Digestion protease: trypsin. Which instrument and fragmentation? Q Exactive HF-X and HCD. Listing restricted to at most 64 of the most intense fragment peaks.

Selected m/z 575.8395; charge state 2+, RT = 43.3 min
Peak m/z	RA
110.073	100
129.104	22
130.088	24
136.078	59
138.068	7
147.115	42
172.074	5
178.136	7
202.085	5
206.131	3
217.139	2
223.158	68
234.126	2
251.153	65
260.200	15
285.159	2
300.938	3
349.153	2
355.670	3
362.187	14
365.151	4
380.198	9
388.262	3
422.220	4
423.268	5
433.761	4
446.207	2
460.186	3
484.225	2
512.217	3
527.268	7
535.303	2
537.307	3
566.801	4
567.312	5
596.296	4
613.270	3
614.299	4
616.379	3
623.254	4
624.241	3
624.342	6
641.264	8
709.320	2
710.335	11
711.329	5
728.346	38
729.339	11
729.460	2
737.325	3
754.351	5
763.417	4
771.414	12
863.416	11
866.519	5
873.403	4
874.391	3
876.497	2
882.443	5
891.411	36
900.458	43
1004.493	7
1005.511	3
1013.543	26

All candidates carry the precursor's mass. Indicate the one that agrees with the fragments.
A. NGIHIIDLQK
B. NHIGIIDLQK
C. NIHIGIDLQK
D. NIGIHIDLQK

A
b and y ions that find a matching peak: 12 for A, 8 for B, 6 for C and 9 for D.

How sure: 99%
Fragment assignments:
| m/z | ion |
|---|---|
| 110.073 | Imm-H |
| 129.104 | y1-H2O |
| 130.088 | y1-NH3 |
| 147.115 | y1 |
| 172.074 | b2 |
| 285.159 | b3 |
| 388.262 | y3 |
| 422.220 | b4 |
| 433.761 | y7²⁺ |
| 535.303 | b5 |
| 616.379 | y5 |
| 729.460 | y6 |
| 763.417 | b7 |
| 866.519 | y7 |
| 876.497 | b8 |
Likely co-fragmented peptide: HLEFSNYIK (2+, m/z 575.81): b2 251.153, y2 260.200, b3 380.198, y3 423.268, b4 527.268, y4 537.307, b5 614.299, y5 624.342, b6 728.346, y6 771.414, b7 891.411, y7 900.458, b8 1004.493, y8 1013.543